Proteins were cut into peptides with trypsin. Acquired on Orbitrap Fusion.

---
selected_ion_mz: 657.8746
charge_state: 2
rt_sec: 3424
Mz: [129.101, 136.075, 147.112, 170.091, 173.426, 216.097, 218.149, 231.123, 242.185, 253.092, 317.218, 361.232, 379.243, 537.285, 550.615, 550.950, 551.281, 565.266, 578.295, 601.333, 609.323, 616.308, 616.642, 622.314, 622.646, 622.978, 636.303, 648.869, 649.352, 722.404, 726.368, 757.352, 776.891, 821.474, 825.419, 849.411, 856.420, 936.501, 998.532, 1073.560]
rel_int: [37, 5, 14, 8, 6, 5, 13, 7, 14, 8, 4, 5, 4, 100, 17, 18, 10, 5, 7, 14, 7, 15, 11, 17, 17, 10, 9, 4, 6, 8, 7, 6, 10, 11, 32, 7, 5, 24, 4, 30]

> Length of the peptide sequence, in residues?
It contains 11 residues.

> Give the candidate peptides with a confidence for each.
1. LKHDVLYEVAK, probability 0.99

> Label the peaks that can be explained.
y1+ = 147.11, y2+ = 218.15, y3+ = 317.22, y5+ = 609.32, y6+ = 722.40, y7+ = 821.47, y8+ = 936.50, y9+ = 1073.56, y9++ = 537.29, y10++ = 601.33, b2+ = 242.19, b3+ = 379.24, b8+ = 998.53, y1-H2O+ = 129.10, b3-H2O+ = 361.23, precursor-H2O++ = 648.87, precursor-NH3++ = 649.35, int HD = 253.09, imm Y = 136.08